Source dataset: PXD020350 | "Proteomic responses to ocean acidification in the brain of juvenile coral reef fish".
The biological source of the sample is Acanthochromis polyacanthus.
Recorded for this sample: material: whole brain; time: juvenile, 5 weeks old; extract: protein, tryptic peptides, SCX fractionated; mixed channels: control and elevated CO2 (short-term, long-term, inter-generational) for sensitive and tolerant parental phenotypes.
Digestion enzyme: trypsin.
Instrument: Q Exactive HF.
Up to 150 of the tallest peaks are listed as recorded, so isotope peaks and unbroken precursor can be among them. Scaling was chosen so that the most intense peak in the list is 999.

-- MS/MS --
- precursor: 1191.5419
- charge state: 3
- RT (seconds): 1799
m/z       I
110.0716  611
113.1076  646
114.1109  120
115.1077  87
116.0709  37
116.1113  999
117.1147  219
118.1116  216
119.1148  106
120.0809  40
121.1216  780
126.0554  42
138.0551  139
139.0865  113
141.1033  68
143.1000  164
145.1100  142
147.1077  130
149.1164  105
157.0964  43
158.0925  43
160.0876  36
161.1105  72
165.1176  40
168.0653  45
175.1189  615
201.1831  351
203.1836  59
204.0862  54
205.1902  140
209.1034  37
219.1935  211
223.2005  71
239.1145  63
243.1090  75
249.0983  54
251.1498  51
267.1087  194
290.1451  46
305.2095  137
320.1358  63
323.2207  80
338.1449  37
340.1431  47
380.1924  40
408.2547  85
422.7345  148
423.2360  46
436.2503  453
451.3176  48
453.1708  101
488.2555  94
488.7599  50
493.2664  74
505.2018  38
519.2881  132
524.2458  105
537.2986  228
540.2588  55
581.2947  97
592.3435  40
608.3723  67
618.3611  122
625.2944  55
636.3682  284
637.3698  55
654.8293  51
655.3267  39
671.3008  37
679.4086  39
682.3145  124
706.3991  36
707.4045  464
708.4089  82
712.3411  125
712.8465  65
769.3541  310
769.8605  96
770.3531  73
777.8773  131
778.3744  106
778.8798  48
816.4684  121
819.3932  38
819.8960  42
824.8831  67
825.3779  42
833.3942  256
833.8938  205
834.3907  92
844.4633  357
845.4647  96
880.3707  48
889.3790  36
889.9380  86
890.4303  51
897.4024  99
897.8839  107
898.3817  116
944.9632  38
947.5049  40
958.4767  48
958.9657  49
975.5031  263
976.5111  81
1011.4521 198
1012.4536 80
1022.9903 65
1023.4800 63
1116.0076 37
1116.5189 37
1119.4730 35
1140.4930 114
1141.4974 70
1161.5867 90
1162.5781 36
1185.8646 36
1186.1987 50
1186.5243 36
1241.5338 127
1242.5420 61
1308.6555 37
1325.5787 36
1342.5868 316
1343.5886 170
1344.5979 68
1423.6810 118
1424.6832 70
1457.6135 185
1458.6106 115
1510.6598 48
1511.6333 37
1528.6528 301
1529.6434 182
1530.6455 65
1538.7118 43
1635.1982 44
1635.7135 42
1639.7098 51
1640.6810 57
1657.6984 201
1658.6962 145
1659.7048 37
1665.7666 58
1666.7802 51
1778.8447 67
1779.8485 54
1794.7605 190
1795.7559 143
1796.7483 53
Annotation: 116.1113 reporter, 121.1216 reporter, 113.1076 reporter, 175.1189 y1, 110.0716 imm. H, 707.4045 b4, 436.2503 b1, 844.4633 b5, 1342.5868 y12, 769.3541 y7, 1528.6528 y14, 636.3682 b3, 975.5031 b6, 833.3942 b11²⁺, 537.2986 b2, 117.1147 reporter, 118.1116 reporter, 833.8938 b11²⁺ iso1, 1657.6984 y15, 1011.4521 y9, 267.1087 HE internal, 1794.7605 y16, 1457.6135 y13, 1529.6434 y14 iso1, 1343.5886 y12 iso1, 422.7345 b5²⁺, 1658.6962 y15 iso1, 1795.7559 y16 iso1, 305.2095 whole tag, 519.2881 b2-H2O, 1241.5338 y11, 712.3411 b9²⁺, 682.3145 y6, 618.3611 b3-H2O, 816.4684 a5, 114.1109 reporter, 1423.6810 b9, 898.3817 y16²⁺ iso1, 1458.6106 y13 iso1, 1140.4930 y10, 897.8839 y16²⁺, 119.1148 reporter, 524.2458 y4, 453.1708 HEAD internal, 897.4024 y8, 581.2947 b7²⁺, 845.4647 b5 iso1, 488.2555 b6²⁺, 834.3907 b11²⁺ iso2, 1161.5867 b7, 115.1077 reporter, 889.9380 b12²⁺, 408.2547 a1, 708.4089 b4 iso1, 976.5111 b6 iso1, 1012.4536 y9 iso1, 243.1090 NQ internal, 770.3531 y7 iso1, 1141.4974 y10 iso1, 1424.6832 b9 iso1, 1344.5979 y12 iso2, 608.3723 a3, 824.8831 b11-NH3²⁺, 1778.8447 b12, 712.8465 b9²⁺ iso1, 1530.6455 y14 iso2, 1022.9903 b14²⁺, 320.1358 HEA-H2O internal, 239.1145 HE-CO internal, 1242.5420 y11 iso1, 1665.7666 b11, 1640.6810 y15-NH3, 637.3698 b3 iso1, 625.2944 y5, 249.0983 HE-H2O internal, 1779.8485 b12 iso1, 1796.7483 y16 iso2, 251.1498 IH internal, 654.8293 b8²⁺, 1666.7802 b11 iso1, 1186.1987 precursor-NH3³⁺ iso1, 488.7599 b6²⁺ iso1, 1510.6598 y14-H2O, 958.4767 b13²⁺, 880.3707 y8-NH3, 340.1431 AHM internal, 290.1451 y2, 423.2360 b5²⁺ iso1, 158.0925 y1-NH3, 825.3779 b11-NH3²⁺ iso1, 947.5049 a6, 380.1924 IHE internal, 679.4086 a4, 655.3267 b8²⁺ iso1, 505.2018 FDNQ internal, 1659.7048 y15 iso2, 338.1449 HEA internal, 1511.6333 y14-NH3, 1308.6555 b8, 1116.0076 b16²⁺, 209.1034 AH internal, 1116.5189 b16²⁺ iso1, 1186.5243 precursor-NH3³⁺ iso2, 1325.5787 y12-NH3, 889.3790 y16-NH3²⁺, 1185.8646 precursor-NH3³⁺
Proposed peptide: [iTRAQ8plex]-MTVAHMWFDNQIHEADTTENQSGTSFDR (99%)
Mods: an iTRAQ 8-plex tag on the N-terminus
Explained intensity: 81%
Bonds covered: 25 of 27
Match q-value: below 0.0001
Observed mass: 3571.604 Da
Order not shown by the fragments: N10-Q11, S25-F26